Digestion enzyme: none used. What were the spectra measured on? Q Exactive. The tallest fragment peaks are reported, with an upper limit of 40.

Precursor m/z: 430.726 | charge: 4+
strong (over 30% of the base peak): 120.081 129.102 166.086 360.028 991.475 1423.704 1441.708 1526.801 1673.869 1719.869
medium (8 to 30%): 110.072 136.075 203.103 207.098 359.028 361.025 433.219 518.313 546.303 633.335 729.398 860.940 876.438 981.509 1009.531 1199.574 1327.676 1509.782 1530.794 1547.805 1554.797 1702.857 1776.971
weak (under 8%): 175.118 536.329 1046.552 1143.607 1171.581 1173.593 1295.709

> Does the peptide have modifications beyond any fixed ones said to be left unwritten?
No reportable modification.

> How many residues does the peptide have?
Length: 14 residues.

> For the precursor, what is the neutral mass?
The m/z less the proton mass (1.00728), all multiplied by 4, is 1718.875 Da.

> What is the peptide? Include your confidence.
FREISKDDAHKNIF (prob. 99%)

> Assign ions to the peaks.
immonium H at 110.072, immonium F at 120.081, y1+ at 166.086, b3+ at 433.219, b4+ at 546.303, b5+ at 633.335, y6+ at 729.398, b8+ at 991.475, a10+ at 1171.581, b10+ at 1199.574, b11+ at 1327.676, b12-H2O+ at 1423.704, b12+ at 1441.708, a13+ at 1526.801, b13+ at 1554.797, prec+ at 1719.869

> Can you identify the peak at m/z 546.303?
The peak at m/z 546.303 comes from b4+, that is, the first 4 residues (FREI), charge 1+.

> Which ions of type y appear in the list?
y1 and y6.